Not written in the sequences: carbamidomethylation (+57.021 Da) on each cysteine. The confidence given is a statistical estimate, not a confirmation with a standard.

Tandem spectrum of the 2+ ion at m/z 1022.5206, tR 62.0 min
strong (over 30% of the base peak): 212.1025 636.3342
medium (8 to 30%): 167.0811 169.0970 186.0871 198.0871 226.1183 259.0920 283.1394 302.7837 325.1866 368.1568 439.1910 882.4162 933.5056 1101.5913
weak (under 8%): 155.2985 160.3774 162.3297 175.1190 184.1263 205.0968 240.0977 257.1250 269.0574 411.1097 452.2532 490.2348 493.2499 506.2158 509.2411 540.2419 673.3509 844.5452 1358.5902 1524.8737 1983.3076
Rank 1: ANLPANSSTSPAPSIPSTGFK
Confidence: 0.90
Mods: none | Elemental formula: C89H142N24O31 | Monoisotopic mass: 2043.0273 Da | Intensity explained: 45% | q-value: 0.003 | From protein: Nucleoporin NUP2 (NUP2, P32499) | Location: 531-551 | Organism: Saccharomyces cerevisiae | Specificity: one end was not made by the enzyme | Order not shown by the fragments: A1-N2, L3-S10, P11-A12, P13-I15, P16-S17, T18-K21
Fragment matches:
* 452.25 = y4
* 636.33 = y6
* 933.51 = y9
* 1101.59 = y11
* 186.09 = b2
* 283.14 = PAN internal
* 325.19 = NLP internal

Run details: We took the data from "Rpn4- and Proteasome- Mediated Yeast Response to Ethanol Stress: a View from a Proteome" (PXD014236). In terms of species, the sample is from Saccharomyces cerevisiae. Baker's yeast strains (wild type, RPN4 deletion, and reduced-proteasome PRE1 promoter mutant) were exposed briefly to ethanol. The proteomes were compared to see how the ubiquitin-proteasome system and Rpn4 shape the ethanol stress response. Digestion: trypsin. Mass spectrometer used: Q Exactive HF.